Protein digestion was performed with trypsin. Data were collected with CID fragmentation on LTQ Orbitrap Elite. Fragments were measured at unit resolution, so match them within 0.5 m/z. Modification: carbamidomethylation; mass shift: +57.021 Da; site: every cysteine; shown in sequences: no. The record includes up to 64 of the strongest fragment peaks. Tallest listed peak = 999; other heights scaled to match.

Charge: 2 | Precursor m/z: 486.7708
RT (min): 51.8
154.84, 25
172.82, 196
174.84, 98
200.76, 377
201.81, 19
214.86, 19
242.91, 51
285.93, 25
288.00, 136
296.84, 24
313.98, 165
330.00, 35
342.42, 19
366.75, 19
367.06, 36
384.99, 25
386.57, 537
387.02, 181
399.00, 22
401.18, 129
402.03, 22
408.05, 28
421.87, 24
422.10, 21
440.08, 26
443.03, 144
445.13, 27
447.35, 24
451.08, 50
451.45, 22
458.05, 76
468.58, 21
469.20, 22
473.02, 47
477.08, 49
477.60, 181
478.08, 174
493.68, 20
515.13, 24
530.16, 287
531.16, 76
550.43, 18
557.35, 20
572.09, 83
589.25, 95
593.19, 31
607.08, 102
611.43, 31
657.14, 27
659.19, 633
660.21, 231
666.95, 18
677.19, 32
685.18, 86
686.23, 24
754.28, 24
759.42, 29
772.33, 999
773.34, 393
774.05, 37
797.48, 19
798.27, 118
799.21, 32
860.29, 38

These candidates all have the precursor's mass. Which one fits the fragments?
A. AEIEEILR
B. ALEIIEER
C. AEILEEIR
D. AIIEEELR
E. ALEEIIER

A: AEIEEILR.

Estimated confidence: 0.99
Annotation:
174.84	y_1 +R
288.00	y_2 +L
401.18	y_3 +I
530.16	y_4 +E
659.19	y_5 +E
330.00	y_5++
772.33	y_6 +I
386.57	y_6++
451.08	y_7++ +E
200.76	b_2 +AE
313.98	b_3 +I
443.03	b_4 +E
572.09	b_5 +E
685.18	b_6 +I
798.27	b_7 +L
754.28	y_6-H2O
172.82	a_2
285.93	a_3
657.14	a_6
477.60	precursor-H2O++
402.03	y_3 isotope
531.16	y_4 isotope
660.21	y_5 isotope
686.23	b_6 isotope
773.34	y_6 isotope
799.21	b_7 isotope